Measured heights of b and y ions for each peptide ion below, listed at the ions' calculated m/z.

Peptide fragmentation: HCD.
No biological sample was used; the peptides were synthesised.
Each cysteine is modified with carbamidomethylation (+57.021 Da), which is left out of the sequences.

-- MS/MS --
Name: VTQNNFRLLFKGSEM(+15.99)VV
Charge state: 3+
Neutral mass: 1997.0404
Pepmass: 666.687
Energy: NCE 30
118.086, 648 <y1>
201.123, 852 <b2>
217.155, 444 <y2>
329.182, 41 <b3>
364.190, 79 <y3>
430.722, 64 <b7 2+>
443.225, 46 <b4>
487.264, 65 <b8 2+>
617.341, 60 <b10 2+>
637.286, 61 <y6>
647.863, 31 <y11 2+>
681.388, 47 <b11 2+>
721.397, 72 <y12 2+>
753.415, 59 <b13 2+>
765.381, 118 <y7>
778.419, 113 <y13 2+>
817.936, 247 <b14 2+>
835.440, 499 <y14 2+>
860.437, 326 <b7>
891.454, 896 <b15 2+>
899.469, 999 <y15 2+>
912.450, 151 <y8>
940.988, 251 <b16 2+>
949.993, 813 <y16 2+>
973.521, 130 <b8>
1025.534, 45 <y9>
1086.605, 311 <b9>
1233.674, 200 <b10>

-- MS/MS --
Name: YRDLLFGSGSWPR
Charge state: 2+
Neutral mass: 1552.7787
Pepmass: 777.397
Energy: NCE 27
175.119, 309 <y1>
272.172, 415 <y2>
320.172, 595 <b2>
435.199, 999 <b3>
458.251, 81 <y3>
548.283, 91 <b4>
602.305, 100 <y5>
661.367, 214 <b5>
689.337, 171 <y6>
695.865, 88 <y12 2+>
746.358, 821 <y7>
808.435, 259 <b6>
893.426, 906 <y8>
1006.510, 406 <y9>
1096.542, 237 <b10>
1119.595, 651 <y10>
1234.621, 743 <y11>
1282.621, 599 <b11>
1379.674, 179 <b12>

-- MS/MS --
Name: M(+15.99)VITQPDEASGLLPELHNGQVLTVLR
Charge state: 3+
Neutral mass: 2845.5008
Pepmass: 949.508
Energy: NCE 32
175.119, 108 <y1>
247.111, 641 <b2>
360.195, 767 <b3>
461.243, 158 <b4>
488.319, 84 <y4>
568.830, 82 <y10 2+>
601.403, 95 <y5>
738.420, 302 <y13 2+>
794.962, 89 <y14 2+>
880.015, 110 <y16 2+>
923.531, 146 <y17 2+>
959.049, 72 <y18 2+>
999.595, 218 <y9>
1023.571, 86 <y19 2+>
1129.611, 616 <y21 2+>
1136.653, 227 <y10>
1249.738, 80 <y11>
1475.833, 999 <y13>

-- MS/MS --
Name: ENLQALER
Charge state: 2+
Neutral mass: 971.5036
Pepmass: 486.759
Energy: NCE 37
175.119, 466 <y1>
244.093, 294 <b2>
304.162, 226 <y2>
357.177, 39 <b3>
417.246, 309 <y3>
488.283, 999 <y4>
616.341, 595 <y5>
729.425, 343 <y6>
843.468, 37 <y7>

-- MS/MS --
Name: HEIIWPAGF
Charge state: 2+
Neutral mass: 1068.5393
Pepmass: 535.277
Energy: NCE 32
166.086, 660 <y1>
223.108, 613 <y2>
267.109, 290 <b2>
294.145, 58 <y3>
340.182, 131 <b5 2+>
380.193, 403 <b3>
388.708, 36 <b6 2+>
391.198, 403 <y4>
452.737, 10 <b8 2+>
493.277, 785 <b4>
577.277, 47 <y5>
679.356, 999 <b5>
776.409, 44 <b6>
847.446, 132 <b7>
904.468, 73 <b8>

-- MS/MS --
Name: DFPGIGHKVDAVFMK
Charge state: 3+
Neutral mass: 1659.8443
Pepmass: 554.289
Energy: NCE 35
147.113, 332 <y1>
263.103, 134 <b2>
278.153, 264 <y2>
417.177, 16 <b4>
425.222, 171 <y3>
469.262, 63 <y8 2+>
476.256, 13 <b9 2+>
524.290, 33 <y4>
537.792, 75 <y9 2+>
566.303, 172 <y10 2+>
595.327, 121 <y5>
622.845, 94 <y11 2+>
651.355, 487 <y12 2+>
699.882, 999 <y13 2+>
710.354, 156 <y6>
809.423, 174 <y7>
937.518, 97 <y8>
1074.576, 25 <y9>
1131.598, 28 <y10>

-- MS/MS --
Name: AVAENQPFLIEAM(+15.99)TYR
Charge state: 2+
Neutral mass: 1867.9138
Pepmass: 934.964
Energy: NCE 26
171.113, 72 <b2>
175.119, 27 <y1>
242.150, 80 <b3>
338.182, 28 <y2>
371.193, 87 <b4>
439.230, 43 <y3>
485.235, 96 <b5>
586.265, 42 <y4>
613.294, 281 <b6>
628.821, 73 <y10 2+>
657.302, 115 <y5>
692.850, 22 <y11 2+>
710.347, 15 <b7>
749.872, 18 <y12 2+>
786.345, 310 <y6>
814.393, 13 <y13 2+>
849.911, 47 <y14 2+>
857.415, 22 <b8>
899.429, 240 <y7>
899.446, 240 <y15 2+>
970.499, 40 <b9>
1012.513, 110 <y8>
1083.583, 44 <b10>
1159.582, 68 <y9>
1212.626, 6 <b11>
1256.634, 999 <y10>
1384.693, 69 <y11>
1498.736, 57 <y12>
1627.778, 6 <y13>

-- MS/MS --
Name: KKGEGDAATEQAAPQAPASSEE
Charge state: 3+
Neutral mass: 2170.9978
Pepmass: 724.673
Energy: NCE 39
129.102, 335 <b2 2+>
148.060, 999 <y1>
257.197, 91 <b2>
277.103, 143 <y2>
364.135, 60 <y3>
379.196, 36 <b8 2+>
429.719, 35 <b9 2+>
443.261, 25 <b4>
451.167, 60 <y4>
494.241, 87 <b10 2+>
500.283, 29 <b5>
558.270, 186 <b11 2+>
593.789, 196 <b12 2+>
615.310, 180 <b6>
619.257, 385 <y6>
629.307, 268 <b13 2+>
677.833, 81 <b14 2+>
686.347, 199 <b7>
690.294, 93 <y7>
741.863, 149 <b15 2+>
757.384, 263 <b8>
777.381, 159 <b16 2+>
858.432, 107 <b9>
915.405, 53 <y9>
987.474, 172 <b10>
1115.533, 60 <b11>
1186.570, 106 <b12>
1257.607, 281 <b13>